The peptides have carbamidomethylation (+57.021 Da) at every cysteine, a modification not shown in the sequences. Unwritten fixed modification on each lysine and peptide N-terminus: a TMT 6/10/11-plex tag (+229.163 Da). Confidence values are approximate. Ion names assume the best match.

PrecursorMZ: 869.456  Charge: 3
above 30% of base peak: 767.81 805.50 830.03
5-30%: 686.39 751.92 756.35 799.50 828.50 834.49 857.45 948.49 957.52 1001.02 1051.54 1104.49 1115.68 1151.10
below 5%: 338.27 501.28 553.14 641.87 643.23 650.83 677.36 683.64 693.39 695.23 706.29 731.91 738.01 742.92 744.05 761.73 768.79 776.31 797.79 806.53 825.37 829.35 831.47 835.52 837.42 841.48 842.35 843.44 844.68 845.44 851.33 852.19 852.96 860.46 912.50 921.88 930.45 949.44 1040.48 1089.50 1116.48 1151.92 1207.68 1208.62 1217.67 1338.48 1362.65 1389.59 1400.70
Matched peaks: b14++ 830.03, y10 948.49, y9-NH3 834.49, b21++ 1151.10, b20++ 1115.68, b17++ 957.52, b12-H2O++ or y14-H2O++ 686.39, b13++ 751.92, b19++ 1051.54, y11 1104.49, b18++ 1001.02, b22++ 1207.68, y10 isotope 949.44, b16++ 921.88, y9-NH3 isotope 835.52
Top hit: IEVQDTSGGTTALRPSASTQALSS 99%
Formula: C105[13C]4H185N30[15N]O42
Backbone bonds with an ion: 9 of 23
From protein: DNA damage-binding protein 1 (DDB1, Q16531)
Location: 740-763
Specificity: one end was not made by the enzyme
Residues the ladder does not order: I1-L13, P15-S16

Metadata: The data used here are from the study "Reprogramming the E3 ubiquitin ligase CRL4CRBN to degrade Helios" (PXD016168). Derived from Homo sapiens. Sample conditions: run type: fraction series; strain: Jurkat; material: cells; health: T-cell acute lymphoblastic leukemia cell line; time: 4 hours; tmt channels: vehicle (DMSO) x3, ALV1 1 µM, ALV2 1 µM; fraction: 2. Protease: trypsin. For these measurements the instrument was Orbitrap Fusion Lumos and fragmentation was done by CID. Fragment m/z values are accurate only to about 0.5.